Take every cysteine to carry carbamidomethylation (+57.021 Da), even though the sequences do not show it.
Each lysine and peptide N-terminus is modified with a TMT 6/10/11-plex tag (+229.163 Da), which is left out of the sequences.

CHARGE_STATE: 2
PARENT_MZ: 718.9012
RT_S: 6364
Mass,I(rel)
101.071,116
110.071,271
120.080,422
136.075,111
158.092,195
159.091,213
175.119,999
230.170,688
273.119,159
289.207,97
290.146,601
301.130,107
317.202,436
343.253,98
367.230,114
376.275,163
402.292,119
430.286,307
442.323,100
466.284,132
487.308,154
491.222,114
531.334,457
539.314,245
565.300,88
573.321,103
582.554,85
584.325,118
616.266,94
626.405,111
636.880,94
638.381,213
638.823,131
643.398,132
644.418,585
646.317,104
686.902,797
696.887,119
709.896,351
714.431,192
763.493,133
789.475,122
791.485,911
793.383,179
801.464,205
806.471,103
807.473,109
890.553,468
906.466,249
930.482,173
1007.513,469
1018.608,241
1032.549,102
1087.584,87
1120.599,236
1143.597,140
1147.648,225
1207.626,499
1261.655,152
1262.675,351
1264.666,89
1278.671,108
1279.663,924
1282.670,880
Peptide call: SITLFVQEDR - 99%
Mods: only the fixed ones
Chemical formula: C61[13C]4H106N15[15N]O20
Error: +0.3 ppm
Matched intensity: 55%
From protein: Thrombospondin 1 (THBS1, A0ABI7YQD1)
Location: 155-164
Species: Felis catus
Measured neutral mass: 1435.788 Da
Annotated peaks: 101.07 = Q immonium; 120.08 = F immonium; 158.09 = y1-NH3; 175.12 = y1; 230.17 = tag ion; 273.12 = y2-NH3; 289.21 = a1; 290.15 = y2; 317.20 = b1; 402.29 = a2; 430.29 = b2; 531.33 = b3; 626.41 = b4-H2O; 644.42 = b4; 646.32 = y5; 709.90 = prec-H2O²⁺; 763.49 = a5; 791.49 = b5; 793.38 = y6; 890.55 = b6; 906.47 = y7; 1007.51 = y8; 1018.61 = b7; 1120.60 = y9; 1147.65 = b8; 1262.68 = b9

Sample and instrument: Biological source: Felis catus. Protein cleavage by trypsin. The measurements were made on Orbitrap Fusion Lumos.